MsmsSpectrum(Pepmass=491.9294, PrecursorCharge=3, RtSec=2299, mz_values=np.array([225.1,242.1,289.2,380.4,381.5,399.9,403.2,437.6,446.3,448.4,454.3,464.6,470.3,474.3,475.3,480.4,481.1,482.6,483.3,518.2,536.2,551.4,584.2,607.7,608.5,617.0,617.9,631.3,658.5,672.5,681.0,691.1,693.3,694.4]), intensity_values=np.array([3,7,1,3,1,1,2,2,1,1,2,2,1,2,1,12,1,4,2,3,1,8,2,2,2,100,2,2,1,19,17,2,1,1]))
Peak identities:
617.0  y11(2+)
681.0  y12(2+)
551.4  y10(2+)
242.1  b2
518.2  y5
380.4  y7(2+)
225.1  b2-NH3
454.3  y12(3+)
403.2  y4
First choice: LQMNIDKLDGQAK (near certain, 99%)
Elemental formula: C62H108N18O21S; Measured neutral mass: 1472.766 Da; Order not fixed by the main ion series: N4-D6, K7-L8, G10-K13

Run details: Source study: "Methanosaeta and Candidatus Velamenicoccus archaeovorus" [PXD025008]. Sample conditions: run type: fraction series; organism: Methanosaeta and Candidatus Velamenicoccus archaeovorus (enrichment culture); material: cells; medium: methanogenic medium with limonene as carbon source; fraction: gel slice 10. Digest: trypsin. Spectra from LTQ Orbitrap Velos, fragmentation method CID. Expect fragment mass errors of up to 0.5 m/z.